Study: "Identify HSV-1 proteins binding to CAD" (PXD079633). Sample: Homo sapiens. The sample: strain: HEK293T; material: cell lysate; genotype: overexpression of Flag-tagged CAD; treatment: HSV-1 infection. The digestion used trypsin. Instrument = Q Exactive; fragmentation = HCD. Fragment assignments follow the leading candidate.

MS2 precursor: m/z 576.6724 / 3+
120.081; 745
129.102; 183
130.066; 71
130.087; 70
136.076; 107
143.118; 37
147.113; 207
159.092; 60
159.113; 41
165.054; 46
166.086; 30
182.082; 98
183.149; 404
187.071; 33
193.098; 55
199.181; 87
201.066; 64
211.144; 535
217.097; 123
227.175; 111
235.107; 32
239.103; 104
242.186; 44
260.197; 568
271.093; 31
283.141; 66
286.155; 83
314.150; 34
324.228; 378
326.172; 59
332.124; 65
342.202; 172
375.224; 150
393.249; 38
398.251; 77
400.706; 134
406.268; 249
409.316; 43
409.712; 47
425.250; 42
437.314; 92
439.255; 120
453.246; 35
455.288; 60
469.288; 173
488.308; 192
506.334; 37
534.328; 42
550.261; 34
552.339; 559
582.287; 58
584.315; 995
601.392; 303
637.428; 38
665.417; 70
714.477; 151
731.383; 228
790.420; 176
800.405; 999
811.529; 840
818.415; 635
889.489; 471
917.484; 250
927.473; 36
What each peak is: y1 147.11 | y2 260.20 | y3 375.22 | y4 488.31 | y5 601.39 | y6 714.48 | y7 811.53 | y7(2+) 406.27 | b3 398.25 | b4 469.29 | b5 584.32 | b6 731.38 | b7 818.42 | b7(2+) 409.71 | b8 917.48 | y1-H2O 129.10 | y1-NH3 130.09 | y2-H2O 242.19 | b7-H2O 800.41 | b7-H2O(2+) 400.71 | a7 790.42 | a8 889.49 | internal PL-CO 183.15 | internal AD 187.07 | internal LI-CO 199.18 | internal PL 211.14 | internal FS-H2O 217.10 | internal LI 227.18 | internal FS 235.11 | internal PLI 324.23 | internal IID 342.20 | internal PLII 437.31 | internal LIID 455.29 | internal PLIID 552.34 | imm. F 120.08
Putative peptide: (+57.02)-RLAADFSVPLIIDIK
How sure: 65%
Runners-up: n/a
Neutral mass: 1726.995 Da